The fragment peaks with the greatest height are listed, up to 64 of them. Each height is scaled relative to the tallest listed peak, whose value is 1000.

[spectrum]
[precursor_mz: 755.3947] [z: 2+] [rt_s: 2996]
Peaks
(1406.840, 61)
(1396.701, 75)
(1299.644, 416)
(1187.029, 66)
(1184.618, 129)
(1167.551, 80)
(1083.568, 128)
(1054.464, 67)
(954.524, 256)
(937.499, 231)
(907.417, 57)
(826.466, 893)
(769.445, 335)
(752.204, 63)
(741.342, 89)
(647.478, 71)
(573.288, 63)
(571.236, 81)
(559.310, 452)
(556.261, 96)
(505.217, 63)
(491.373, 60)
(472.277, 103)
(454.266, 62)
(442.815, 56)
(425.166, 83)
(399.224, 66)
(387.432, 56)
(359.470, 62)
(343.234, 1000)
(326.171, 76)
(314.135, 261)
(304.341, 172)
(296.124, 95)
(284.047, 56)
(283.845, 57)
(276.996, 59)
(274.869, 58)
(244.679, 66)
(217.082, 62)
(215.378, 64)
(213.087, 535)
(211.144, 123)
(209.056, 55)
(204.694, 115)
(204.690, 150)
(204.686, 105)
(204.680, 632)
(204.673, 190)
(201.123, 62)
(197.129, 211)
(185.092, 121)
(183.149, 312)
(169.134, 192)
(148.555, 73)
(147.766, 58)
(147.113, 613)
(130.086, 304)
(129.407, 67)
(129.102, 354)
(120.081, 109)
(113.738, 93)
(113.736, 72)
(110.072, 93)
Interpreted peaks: y1-H2O = 129.102 | y1-NH3 = 130.086 | y1 = 147.113 | int PV-CO = 169.134 | a2 = 183.149 | int PD-CO = 185.092 | int PV = 197.129 | int IS = 201.123 | b2 = 211.144 | int PD = 213.087 | int DT = 217.082 | int PDT-H2O = 296.124 | int PDT = 314.135 | b3 = 326.171 | y3 = 343.234 | y4-H2O = 454.266 | y4 = 472.277 | b5 = 556.261 | y5 = 559.310 | int PDTEQ = 571.236 | b7 = 741.342 | y7 = 769.445 | y8 = 826.466 | y9-NH3 = 937.499 | y9 = 954.524 | y10 = 1083.568 | b11 = 1167.551 | y11 = 1184.618 | y12 = 1299.644 | y13 = 1396.701
Candidate sequences: {"LPDTEQGPISEPVK": "99%"}
PTMs: none
Precursor mass error: +1.7 ppm
Order taken from the database: P8-I9, P12-V13

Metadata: Peptides were produced with trypsin as the protease. Spectrometer: Q Exactive.